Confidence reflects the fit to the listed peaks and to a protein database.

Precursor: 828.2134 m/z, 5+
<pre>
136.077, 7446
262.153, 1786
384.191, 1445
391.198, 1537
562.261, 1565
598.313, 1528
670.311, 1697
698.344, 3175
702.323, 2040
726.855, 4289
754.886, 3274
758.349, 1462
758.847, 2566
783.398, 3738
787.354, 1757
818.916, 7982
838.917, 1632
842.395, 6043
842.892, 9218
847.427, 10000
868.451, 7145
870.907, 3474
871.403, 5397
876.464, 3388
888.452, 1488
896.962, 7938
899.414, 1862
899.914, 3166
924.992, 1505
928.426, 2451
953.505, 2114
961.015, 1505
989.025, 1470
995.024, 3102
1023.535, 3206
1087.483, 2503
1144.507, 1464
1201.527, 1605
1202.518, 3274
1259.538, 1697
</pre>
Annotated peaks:
Y immonium 136.077
y2 262.153
b6-H2O++ 384.191
y3 391.198
b14+++ 598.313
b10++ 670.311
y6 702.323
b11++ 726.855
y15++ 758.349
y15++ 13C 758.847
b12++ 783.398
b13-NH3++ 838.917
y17++ 842.395
y17++ 13C 842.892
b13++ 847.427
b14-NH3++ 888.452
b14++ 896.962
y18++ 899.414
y18++ 13C 899.914
b15++ 953.505
b16++ 989.025
b17-H2O++ 1023.535
y10 1087.483
y11 1201.527
Assignment: QRLEEEH(cam)VTC(cam)LLQVLASYINPASGAVNGEAQSSHESR
Estimated probability: 30%
Close rivals: -

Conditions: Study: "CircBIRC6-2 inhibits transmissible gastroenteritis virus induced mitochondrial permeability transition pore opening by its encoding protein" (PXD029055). Source organism: Sus scrofa domesticus. The digest was prepared with trypsin. Spectra were recorded on Orbitrap Fusion Lumos using HCD fragmentation.